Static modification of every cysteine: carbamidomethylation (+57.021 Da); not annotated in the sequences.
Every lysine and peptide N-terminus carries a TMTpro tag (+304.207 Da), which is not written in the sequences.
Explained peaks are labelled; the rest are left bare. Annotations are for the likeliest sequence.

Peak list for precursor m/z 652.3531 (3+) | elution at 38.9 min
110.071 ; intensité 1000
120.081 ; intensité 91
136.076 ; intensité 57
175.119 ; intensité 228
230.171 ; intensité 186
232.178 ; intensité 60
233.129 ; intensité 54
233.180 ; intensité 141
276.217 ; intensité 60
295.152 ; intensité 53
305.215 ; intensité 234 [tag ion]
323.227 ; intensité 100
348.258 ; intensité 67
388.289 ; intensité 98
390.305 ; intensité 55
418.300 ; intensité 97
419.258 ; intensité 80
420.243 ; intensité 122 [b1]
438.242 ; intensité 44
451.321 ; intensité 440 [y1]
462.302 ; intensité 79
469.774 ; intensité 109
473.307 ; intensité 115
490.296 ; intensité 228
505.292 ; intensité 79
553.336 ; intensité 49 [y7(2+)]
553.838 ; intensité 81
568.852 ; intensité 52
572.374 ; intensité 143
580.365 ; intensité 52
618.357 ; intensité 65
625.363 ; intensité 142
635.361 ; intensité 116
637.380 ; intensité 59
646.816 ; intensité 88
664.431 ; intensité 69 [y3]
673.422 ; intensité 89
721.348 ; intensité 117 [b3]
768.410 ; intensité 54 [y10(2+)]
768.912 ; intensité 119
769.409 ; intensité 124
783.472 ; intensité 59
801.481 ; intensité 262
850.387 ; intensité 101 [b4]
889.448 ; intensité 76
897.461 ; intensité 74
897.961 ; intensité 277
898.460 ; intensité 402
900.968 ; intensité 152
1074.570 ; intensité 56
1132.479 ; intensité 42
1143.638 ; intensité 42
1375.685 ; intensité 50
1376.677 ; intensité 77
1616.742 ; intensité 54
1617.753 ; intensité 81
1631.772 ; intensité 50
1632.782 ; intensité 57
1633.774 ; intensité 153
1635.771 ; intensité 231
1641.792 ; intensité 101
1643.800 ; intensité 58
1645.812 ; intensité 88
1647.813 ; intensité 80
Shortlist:
  DWDEIRGDNVK, strong
Precursor mass error: -1.6 ppm; Explained intensity: 15%; Cleavages seen: 5 of 10; Protein: Tyrosine-protein kinase Yes (YES1, P07947); Protein's organism: Homo sapiens; Neutral mass: 1954.037 Da; Stretches of unproven order: W2-D3, I5-D8, N9-V10

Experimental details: The sample was prepared from Homo sapiens. Conditions of this sample: material: cells. The enzyme used for digestion was trypsin. Note that fragmentation was by HCD.